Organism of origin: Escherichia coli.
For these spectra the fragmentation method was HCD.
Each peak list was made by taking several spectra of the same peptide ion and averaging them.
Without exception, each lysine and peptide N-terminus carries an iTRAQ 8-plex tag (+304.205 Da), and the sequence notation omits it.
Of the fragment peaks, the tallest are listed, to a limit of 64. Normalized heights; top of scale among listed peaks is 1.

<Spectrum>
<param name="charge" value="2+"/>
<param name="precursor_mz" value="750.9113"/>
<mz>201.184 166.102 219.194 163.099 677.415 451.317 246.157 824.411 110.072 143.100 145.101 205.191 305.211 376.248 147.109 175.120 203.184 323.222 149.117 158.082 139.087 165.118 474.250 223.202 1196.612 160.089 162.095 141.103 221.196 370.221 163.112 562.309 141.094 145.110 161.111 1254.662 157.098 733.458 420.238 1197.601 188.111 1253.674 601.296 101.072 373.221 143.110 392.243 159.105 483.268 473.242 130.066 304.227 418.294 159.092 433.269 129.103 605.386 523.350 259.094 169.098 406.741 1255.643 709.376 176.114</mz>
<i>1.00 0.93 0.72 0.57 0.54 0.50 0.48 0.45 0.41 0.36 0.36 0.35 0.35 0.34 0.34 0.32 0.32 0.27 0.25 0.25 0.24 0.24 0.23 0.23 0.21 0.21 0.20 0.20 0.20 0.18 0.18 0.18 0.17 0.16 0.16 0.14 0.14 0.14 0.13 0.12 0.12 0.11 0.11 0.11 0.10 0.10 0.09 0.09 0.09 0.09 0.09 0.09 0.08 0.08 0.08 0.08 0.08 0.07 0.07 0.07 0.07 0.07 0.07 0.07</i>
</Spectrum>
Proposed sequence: AGEFDPEK [fairly confident, 90%]
Modifications: only the fixed ones
Calculated mass: 1499.8081 Da
Intensity explained: 17%
Cleavages seen: 6 of 7
Taxon: Escherichia coli
Order not shown by the fragments: P6-E7
What each peak is: y3+ = 677.415, y1+ = 451.317, b5+ = 824.411, intact tag = 305.211, b1+ = 376.248, b3+ = 562.309, b2+ = 433.269, b4+ = 709.376